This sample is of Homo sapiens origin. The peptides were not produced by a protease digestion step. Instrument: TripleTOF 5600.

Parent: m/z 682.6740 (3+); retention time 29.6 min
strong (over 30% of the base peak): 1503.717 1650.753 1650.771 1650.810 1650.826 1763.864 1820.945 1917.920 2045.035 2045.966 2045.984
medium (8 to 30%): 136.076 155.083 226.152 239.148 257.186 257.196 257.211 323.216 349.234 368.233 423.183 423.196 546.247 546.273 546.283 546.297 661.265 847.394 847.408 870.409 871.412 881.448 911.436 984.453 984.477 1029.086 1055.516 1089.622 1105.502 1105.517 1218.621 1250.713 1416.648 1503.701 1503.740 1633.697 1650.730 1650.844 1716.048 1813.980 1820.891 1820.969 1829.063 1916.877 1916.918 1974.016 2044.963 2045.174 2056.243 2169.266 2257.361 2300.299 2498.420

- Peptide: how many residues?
  A total of 17 residues.

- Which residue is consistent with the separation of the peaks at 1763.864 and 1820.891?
  It works out to 57.027, which fits glycine (G) (residue mass 57.021).

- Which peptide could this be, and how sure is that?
  AGPGLFSYIRHWDQNER
ID confidence: firm, 99%
Alternatives: none

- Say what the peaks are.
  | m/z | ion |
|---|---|
| 136.08 | immonium Y |
| 546.27 | y_4 |
| 661.27 | y_5 |
| 847.39 | y_6 |
| 984.45 | y_7 |
| 1416.65 | y_10 |
| 1503.70 | y_11 |
| 1633.70 | y_12-17 |
| 1650.77 | y_12 |
| 1763.86 | y_13 |
| 1820.89 | y_14 |
| 1917.92 | y_15 |
| 2045.98 | p |

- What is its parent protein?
  Amino acid transporter heavy chain SLC3A2 (SLC3A2, P08195), residues 546 to 562.

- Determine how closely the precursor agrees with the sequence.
  Taking 682.6695 as the calculated m/z, the error equals +6.5 ppm.

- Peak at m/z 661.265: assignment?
  m/z 661.265 = y_5; the last 5 residues (DQNER), charge 1+.